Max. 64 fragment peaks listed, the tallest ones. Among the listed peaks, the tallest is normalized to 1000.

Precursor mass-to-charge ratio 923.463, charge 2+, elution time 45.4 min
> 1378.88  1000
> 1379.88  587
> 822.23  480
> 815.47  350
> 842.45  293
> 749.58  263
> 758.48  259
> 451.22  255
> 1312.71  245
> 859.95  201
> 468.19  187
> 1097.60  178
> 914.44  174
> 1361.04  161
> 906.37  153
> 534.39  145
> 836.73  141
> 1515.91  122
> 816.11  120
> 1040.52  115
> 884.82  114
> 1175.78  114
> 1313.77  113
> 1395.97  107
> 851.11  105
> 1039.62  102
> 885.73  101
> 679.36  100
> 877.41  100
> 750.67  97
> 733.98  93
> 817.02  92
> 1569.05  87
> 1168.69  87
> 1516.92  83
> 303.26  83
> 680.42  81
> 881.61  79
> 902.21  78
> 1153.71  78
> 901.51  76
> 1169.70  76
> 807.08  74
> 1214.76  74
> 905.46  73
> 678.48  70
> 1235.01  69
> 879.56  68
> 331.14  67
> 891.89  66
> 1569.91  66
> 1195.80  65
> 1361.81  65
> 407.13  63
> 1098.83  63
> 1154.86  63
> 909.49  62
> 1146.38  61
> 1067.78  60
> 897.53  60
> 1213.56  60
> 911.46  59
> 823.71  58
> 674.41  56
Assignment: (cam)-C(cam)LHPLASETFVSKDGK (prob. 65%); or something else (prob. 35%)
Measured neutral mass: 1844.911 Da
Marked peaks: 303.26 a2+, 331.14 b2+, 468.19 b3+, 534.39 y5+, 678.48 b5+, 749.58 b6+, 750.67 b6+ 13C, 758.48 y14++, 822.23 b14++, 836.73 b7+, 881.61 y8+, 914.44 parent-H2O++, 1097.60 y10+, 1168.69 y11+, 1169.70 y11+ 13C, 1195.80 b10-H2O+, 1213.56 b10+, 1312.71 b11+, 1313.77 b11+ 13C, 1378.88 y13+, 1379.88 y13+ 13C, 1515.91 y14+, 1516.92 y14+ 13C

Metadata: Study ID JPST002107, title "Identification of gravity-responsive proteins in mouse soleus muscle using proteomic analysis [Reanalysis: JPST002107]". The sample derives from Mus musculus. Conditions of this sample: strain: C57BL/6J; material: soleus muscle; treatment: hypergravity. The peptides come from proteins digested with trypsin. Recorded on LTQ Orbitrap Elite. Expect fragment mass errors of up to 0.5 m/z.